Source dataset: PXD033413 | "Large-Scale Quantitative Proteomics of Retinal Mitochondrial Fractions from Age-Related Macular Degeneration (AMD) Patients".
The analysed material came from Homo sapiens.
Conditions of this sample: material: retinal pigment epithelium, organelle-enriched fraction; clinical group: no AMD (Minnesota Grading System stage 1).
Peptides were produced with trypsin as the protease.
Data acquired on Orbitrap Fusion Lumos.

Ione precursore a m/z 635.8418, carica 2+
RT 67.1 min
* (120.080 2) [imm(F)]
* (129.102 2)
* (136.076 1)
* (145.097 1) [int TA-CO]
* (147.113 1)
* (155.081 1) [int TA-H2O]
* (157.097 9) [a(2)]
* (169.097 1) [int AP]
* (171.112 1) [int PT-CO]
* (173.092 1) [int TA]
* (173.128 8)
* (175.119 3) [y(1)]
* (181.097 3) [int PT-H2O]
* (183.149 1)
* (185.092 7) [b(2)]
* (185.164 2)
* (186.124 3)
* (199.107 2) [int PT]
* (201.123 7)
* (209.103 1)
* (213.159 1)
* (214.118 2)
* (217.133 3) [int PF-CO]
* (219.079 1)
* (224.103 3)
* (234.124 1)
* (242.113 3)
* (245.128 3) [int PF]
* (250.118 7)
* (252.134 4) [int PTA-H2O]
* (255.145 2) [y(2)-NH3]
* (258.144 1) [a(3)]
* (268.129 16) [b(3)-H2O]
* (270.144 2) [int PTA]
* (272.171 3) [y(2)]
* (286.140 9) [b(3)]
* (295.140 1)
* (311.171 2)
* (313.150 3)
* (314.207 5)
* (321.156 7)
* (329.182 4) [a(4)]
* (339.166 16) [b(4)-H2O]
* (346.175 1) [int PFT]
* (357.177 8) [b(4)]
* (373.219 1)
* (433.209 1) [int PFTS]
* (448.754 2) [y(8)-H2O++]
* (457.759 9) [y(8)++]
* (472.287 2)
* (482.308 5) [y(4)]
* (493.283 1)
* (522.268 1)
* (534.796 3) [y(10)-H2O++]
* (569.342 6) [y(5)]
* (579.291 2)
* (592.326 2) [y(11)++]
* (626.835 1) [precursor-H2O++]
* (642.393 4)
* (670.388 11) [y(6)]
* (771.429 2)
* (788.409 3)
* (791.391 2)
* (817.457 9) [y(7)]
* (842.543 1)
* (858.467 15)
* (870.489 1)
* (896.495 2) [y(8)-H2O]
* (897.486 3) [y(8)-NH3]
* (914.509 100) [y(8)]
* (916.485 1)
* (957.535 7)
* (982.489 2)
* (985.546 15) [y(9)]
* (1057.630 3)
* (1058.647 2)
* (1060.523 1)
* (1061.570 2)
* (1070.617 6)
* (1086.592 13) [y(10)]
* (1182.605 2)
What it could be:
#1 SPTAPFTSPLPR (0.99)
Modifications: none; Formula: C58H91N15O17; Theoretical neutral mass: 1269.6717 Da; Matched intensity: 70%; Backbone bonds with an ion: 10 of 11; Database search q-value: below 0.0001; Precursor neutral mass: 1269.669 Da; Order not fixed by the main ion series: P9-L10
Probable second peptide in the scan: TVLVSEGIVTPR, charge 2, m/z 635.87; its peaks: 201.123 (b(2)), 314.207 (b(3)), 373.219 (y(3)), 472.287 (y(4)), 642.393 (y(6)), 858.467 (y(8)), 957.535 (y(9)), 1070.617 (y(10))